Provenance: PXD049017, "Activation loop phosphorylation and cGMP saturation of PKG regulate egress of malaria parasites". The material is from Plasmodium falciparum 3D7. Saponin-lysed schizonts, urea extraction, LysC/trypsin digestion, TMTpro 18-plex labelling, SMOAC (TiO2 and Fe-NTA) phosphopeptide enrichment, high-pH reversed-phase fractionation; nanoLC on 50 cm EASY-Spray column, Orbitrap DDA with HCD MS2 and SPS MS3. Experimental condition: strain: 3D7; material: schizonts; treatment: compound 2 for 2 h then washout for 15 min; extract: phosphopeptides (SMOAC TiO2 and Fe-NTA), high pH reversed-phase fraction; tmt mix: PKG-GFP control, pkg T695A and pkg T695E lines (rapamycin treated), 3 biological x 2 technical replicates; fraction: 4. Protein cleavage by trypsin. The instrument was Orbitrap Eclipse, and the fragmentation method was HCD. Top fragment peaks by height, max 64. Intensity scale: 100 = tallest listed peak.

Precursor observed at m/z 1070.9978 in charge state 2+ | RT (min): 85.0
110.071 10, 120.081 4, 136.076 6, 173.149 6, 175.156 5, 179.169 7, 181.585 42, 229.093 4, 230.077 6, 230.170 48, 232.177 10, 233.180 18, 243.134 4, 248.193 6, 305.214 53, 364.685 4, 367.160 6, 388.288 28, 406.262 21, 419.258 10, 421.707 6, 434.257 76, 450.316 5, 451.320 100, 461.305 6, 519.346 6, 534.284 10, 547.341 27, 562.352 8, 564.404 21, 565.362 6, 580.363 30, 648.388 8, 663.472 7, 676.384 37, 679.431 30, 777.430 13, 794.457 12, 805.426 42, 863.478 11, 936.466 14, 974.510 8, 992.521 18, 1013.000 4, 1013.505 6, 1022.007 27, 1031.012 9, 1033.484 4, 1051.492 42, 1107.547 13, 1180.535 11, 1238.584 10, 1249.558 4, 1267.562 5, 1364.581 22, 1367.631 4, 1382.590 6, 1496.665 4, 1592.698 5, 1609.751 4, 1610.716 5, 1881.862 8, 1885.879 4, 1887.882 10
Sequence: [TMTpro]-ELEEMDES[Phospho]DVEK[TMTpro]
Confidence in the match: confident
From protein: Mature parasite-infected erythrocyte surface antigen (PF3D7_0500800, Q8I492)
Location: 170-181
Observed mass: 2139.981 Da
Order not fixed by the main ion series: none
Interpreted peaks:
mz,ion
451.320,y1
434.257,b1
305.214,cleaved tag
805.426,b4
1051.492,b6
676.384,b3
679.431,y3
580.363,y2
1022.007,parent-H3PO4^2
547.341,b2
1364.581,b9-H3PO4
406.262,a1
992.521,y6-H3PO4
936.466,b5
1107.547,y7-H3PO4
777.430,y4-NH3
794.457,y4
863.478,y5-H3PO4
1180.535,b7
1238.584,y8-H3PO4
648.388,a3
562.352,y2-H2O
519.346,a2
1592.698,b11-H3PO4
243.134,internal LE
1367.631,y9-H3PO4
1609.751,y11-H3PO4
1496.665,y10-H3PO4
1033.484,b6-H2O
1249.558,b8-H3PO4